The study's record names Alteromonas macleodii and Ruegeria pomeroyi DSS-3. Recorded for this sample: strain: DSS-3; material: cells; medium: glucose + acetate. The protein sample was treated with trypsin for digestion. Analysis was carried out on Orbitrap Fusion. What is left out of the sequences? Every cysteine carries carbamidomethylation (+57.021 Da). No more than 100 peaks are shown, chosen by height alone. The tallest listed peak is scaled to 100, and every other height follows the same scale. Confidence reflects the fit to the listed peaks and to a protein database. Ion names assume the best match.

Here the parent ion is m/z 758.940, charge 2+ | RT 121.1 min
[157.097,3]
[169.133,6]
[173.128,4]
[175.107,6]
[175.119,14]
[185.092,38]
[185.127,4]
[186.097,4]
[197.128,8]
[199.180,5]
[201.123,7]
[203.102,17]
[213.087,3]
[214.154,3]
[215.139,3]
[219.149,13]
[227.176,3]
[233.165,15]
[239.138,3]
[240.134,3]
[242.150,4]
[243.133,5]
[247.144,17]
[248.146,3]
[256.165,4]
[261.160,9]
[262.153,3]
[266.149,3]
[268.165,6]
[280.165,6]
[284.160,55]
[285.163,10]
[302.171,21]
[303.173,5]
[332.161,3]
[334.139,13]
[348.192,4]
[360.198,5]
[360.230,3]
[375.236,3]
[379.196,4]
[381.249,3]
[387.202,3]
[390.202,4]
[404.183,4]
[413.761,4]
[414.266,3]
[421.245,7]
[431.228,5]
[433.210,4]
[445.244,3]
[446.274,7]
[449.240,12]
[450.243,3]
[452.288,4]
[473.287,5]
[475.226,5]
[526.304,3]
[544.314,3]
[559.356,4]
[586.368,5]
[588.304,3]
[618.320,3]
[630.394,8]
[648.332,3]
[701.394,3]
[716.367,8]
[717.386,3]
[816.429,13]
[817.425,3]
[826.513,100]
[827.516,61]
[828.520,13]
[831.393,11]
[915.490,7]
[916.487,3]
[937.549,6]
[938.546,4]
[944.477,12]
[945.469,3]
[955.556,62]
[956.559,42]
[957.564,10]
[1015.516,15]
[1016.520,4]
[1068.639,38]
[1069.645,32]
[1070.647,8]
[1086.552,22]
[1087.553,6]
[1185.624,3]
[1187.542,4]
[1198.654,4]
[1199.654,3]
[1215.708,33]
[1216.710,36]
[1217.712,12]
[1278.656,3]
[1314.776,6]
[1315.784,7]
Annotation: PV-CO internal at 169.133; TV-CO internal at 173.128; a2 at 175.107; y1 at 175.119; b2-H2O at 185.092; AL internal at 185.127; b2-H2O 13C at 186.097; PV internal at 197.128; TV internal at 201.123; b2 at 203.102; IE-CO internal at 215.139; VF-CO internal at 219.149; FI-CO internal at 233.165; IE internal at 243.133; VF internal at 247.144; VF internal 13C at 248.146; ALA internal at 256.165; FI internal at 261.160; y2 at 262.153; PVA internal at 268.165; b3-H2O at 284.160; b3-H2O 13C at 285.163; b3 at 302.171; b3 13C at 303.173; TVF internal at 348.192; VFI internal at 360.230; y3 at 375.236; PVAL internal at 381.249; FIE internal at 390.202; y8²⁺ at 413.761; y8²⁺ 13C at 414.266; a4 at 421.245; b4-H2O at 431.228; y4 at 446.274; b4 at 449.240; b4 13C at 450.243; PVALA internal at 452.288; b5-H2O at 544.314; y5 at 559.356; y6 at 630.394; y8 at 826.513; y8 13C at 827.516; y8 13C2 at 828.520; y9-H2O at 937.549; y9-H2O 13C at 938.546; y9 at 955.556; y9 13C at 956.559; y9 13C2 at 957.564; y10 at 1068.639; y10 13C at 1069.645; y10 13C2 at 1070.647; y11 at 1215.708; y11 13C at 1216.710; y11 13C2 at 1217.712; y12 at 1314.776; y12 13C at 1315.784
Peptide candidates:
- TTVFIEPVALALSR (high, 99%)
Elemental formula: C70H117N17O20
Intensity explained: 78%
Bonds covered: 11 of 13
From protein: Xanthine dehydrogenase family protein, large subunit (SPOA0414, Q5LKG7)
Location: 266-279
Protein's organism: Ruegeria pomeroyi
Neutral mass: 1515.865 Da
Residues whose order the peaks leave open: P7-V8
Probable co-eluting peptide: KIAENDFGSLGDTSTLADPSVVDDLIANR (4+), giving y3 at 360.198; y5 at 586.368; y6 at 701.394; y8 at 915.490